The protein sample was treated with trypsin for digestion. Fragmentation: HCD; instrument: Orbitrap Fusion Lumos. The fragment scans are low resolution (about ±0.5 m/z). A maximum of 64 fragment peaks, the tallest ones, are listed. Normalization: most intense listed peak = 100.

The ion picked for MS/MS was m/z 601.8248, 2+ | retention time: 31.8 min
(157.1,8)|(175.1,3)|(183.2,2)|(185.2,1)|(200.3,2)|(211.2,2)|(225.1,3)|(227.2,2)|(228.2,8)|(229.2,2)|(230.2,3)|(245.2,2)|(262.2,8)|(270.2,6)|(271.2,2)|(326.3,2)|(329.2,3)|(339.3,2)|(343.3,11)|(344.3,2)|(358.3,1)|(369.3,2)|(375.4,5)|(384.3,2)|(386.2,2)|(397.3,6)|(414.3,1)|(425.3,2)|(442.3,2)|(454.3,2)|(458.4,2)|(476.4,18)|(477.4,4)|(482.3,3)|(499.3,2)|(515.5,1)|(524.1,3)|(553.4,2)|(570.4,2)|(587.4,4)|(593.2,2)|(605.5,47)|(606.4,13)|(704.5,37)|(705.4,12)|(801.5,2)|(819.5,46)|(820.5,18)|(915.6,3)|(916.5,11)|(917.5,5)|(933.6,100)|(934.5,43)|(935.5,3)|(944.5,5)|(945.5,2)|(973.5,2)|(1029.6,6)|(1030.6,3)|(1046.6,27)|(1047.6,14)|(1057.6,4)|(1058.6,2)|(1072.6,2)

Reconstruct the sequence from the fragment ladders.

Precursor: m/z 601.8248; charge: 2+; neutral mass: 1201.635 Da.

Take water plus a proton (19.018) as the start and read the y series from the C-terminus:
y1 175.1: +156.1 = R
y2 262.2: +87.1 = S
y3 375.4: +113.2 = L/I
y4 476.4: +101.0 = T
y5 605.5: +129.1 = E
y6 704.5: +99.0 = V
y7 819.5: +115.0 = D
y8 933.6: +114.1 = N
y9 1046.6: +113.0 = L/I
Subtract the last y ion from the whole peptide (MH+): 156.0 = a gap (could be R, or G + V, in either order)

Here is the b series, read from the N-terminus and starting from a proton (1.007):
b ion 270.2: +269.2 = a gap (could be L/I + R, in either order)
b ion 384.3: +114.1 = N
b ion 499.3: +115.0 = D

So far the sequence reads <156.0>LNDVETLSR, with masses in place of the unread parts. Mass does not tell L from I, so L stands for either.

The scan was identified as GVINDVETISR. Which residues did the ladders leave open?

Gap 156.0 -> GV (156.090)
The peptide's calculated mass is 1201.630 Da.

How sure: 0.99
Ions assigned:
175.1  y1
262.2  y2
270.2  b3
375.4  y3
384.3  b4
476.4  y4
477.4  y4 13C
482.3  b5-NH3
499.3  b5
524.1  y9++
587.4  y5-H2O
605.5  y5
606.4  y5 13C
704.5  y6
705.4  y6 13C
819.5  y7
820.5  y7 13C
915.6  y8-H2O
916.5  y8-NH3
917.5  y8-NH3 13C
933.6  y8
934.5  y8 13C
1029.6  y9-NH3
1030.6  y9-NH3 13C
1046.6  y9
1047.6  y9 13C